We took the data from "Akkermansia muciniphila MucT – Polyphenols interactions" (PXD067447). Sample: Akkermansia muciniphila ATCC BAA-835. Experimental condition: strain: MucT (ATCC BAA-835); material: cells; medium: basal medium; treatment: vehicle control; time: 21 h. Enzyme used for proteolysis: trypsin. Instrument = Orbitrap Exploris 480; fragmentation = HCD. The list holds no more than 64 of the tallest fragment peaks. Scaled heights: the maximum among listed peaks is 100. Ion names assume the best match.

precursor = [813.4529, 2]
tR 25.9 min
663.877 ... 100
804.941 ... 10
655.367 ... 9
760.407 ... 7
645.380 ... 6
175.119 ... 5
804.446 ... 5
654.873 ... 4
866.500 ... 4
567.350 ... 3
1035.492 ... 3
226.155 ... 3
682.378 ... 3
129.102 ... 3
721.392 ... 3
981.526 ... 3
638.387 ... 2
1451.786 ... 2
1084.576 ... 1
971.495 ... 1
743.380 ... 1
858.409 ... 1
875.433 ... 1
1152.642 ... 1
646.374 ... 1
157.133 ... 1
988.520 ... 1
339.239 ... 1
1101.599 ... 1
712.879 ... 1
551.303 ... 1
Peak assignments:
a2: 157.133
y1: 175.119
PK internal: 226.155
PKL internal: 339.239
y9++: 551.303
PKLID internal: 567.350
b6: 638.387
y5: 645.380
y11-H2O++: 654.873
y11-NH3++: 655.367
y11++: 663.877
PKLIDD internal: 682.378
y12-NH3++: 712.879
y12++: 721.392
y6-NH3: 743.380
y6: 760.407
p-H2O++: 804.446
p-NH3++: 804.941
y7-NH3: 858.409
b8: 866.500
y7: 875.433
y8-NH3: 971.495
b9: 981.526
y8: 988.520
y9-NH3: 1084.576
y9: 1101.599
b13: 1451.786
Peptide candidates: {"AIDPKLIDDLNSRR": 0.99}
Bonds covered: 8 of 13
Protein: Carboxyl transferase (Amuc_0201, B2UM96)
Protein's organism: Akkermansia muciniphila
Observed mass: 1624.891 Da
Order not shown by the fragments: A1-I2, P4-K5, L10-R13